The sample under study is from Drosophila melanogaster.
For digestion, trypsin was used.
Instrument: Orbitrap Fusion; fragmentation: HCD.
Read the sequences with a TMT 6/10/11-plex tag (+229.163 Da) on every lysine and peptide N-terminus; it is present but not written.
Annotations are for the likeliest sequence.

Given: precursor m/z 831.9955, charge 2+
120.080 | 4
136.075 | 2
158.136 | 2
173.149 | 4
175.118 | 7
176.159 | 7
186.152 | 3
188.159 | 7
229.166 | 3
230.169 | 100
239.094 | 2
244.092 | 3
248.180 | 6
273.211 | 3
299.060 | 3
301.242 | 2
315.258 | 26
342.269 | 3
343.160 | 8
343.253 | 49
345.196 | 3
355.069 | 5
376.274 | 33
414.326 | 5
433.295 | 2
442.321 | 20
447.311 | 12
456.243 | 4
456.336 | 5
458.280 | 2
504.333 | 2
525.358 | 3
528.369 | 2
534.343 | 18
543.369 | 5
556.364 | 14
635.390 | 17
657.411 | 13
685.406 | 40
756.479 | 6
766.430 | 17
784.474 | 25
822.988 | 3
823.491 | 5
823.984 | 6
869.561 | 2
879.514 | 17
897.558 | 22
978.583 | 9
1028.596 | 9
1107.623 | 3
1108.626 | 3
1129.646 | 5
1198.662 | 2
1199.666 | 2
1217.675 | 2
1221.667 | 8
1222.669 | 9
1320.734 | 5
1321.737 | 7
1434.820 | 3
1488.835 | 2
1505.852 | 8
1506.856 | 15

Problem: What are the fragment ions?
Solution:
376.27  y1
447.31  y2
534.34  y3
635.39  y4
766.43  y5
879.51  y6
978.58  y7
1107.62  y8
1221.67  y9
1320.73  y10
343.25  b1
442.32  b2
556.36  b3
685.41  b4
784.47  b5
897.56  b6
1028.60  b7
1129.65  b8
1198.66  b9-H2O
315.26  a1
414.33  a2
528.37  a3
657.41  a4
756.48  a5
869.56  a6
822.99  precursor-H2O++
244.09  int(NE)
343.16  int(VNE)
456.24  int(NEVL)
230.17  cleaved tag
823.49  precursor-H2O++ iso1
1108.63  y8 iso1
1199.67  b9-H2O iso1
1222.67  y9 iso1
1321.74  y10 iso1

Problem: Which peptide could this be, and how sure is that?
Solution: LVNEVLMTSAK
Chance of being right: 99%
Next best: none

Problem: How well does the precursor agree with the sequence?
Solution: Taking 831.9969 as the calculated m/z, the error equals -1.6 ppm.